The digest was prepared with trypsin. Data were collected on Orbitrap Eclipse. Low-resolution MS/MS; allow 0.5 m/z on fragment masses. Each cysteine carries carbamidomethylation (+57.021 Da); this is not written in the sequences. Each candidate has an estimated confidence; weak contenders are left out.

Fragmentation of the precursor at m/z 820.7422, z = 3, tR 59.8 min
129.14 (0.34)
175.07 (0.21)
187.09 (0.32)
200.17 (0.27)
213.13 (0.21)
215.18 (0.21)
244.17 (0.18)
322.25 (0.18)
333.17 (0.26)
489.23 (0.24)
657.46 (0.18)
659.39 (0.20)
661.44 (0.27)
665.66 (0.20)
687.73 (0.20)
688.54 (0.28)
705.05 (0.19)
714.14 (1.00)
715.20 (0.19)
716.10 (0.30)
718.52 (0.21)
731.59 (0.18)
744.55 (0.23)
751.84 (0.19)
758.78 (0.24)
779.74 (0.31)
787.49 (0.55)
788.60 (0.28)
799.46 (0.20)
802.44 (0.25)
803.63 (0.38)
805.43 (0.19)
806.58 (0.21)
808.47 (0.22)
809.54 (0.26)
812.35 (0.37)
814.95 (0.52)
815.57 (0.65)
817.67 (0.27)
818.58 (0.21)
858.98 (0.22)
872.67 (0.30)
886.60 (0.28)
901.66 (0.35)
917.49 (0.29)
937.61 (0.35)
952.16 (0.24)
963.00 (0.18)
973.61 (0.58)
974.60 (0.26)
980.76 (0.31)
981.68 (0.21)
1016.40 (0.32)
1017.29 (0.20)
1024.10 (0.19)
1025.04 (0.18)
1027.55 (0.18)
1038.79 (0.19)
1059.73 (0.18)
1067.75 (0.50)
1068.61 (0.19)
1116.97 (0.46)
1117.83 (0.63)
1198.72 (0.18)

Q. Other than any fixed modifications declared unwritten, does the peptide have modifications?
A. No modification to report.

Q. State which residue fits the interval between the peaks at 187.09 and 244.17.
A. gap=57.08; residue=glycine (G); residue mass=57.02

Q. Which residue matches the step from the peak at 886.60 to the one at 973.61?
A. The distance between the peaks is 87.01, which fits the residue mass of serine (S), 87.03.

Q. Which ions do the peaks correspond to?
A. 175.07 y1; 187.09 b2; 244.17 b3; 659.39 y5; 687.73 b13^2+; 744.55 b14^2+; 787.49 y6; 788.60 y6 isotope; 802.44 b8; 814.95 parent-H2O^3+; 886.60 y7; 901.66 b17^2+; 952.16 y16^2+; 973.61 y8; 974.60 y8 isotope; 1016.40 y17^2+

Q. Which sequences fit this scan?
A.
#1 GEGEGKDEVKTEDISVQLEELR - confident

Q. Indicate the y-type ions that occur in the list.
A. y1, y5, y6, y7, y8, y16 and y17.

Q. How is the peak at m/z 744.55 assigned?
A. Peak m/z 744.55 -> b14^2+: the first 14 residues (GEGEGKDEVKTEDI), charge 2+.

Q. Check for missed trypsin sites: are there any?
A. Cleavage was missed after K6 and K10, for a total of 2.

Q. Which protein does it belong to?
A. G protein gamma domain-containing protein (TGME49_252880, S8FDT0), residues 2333 to 2354.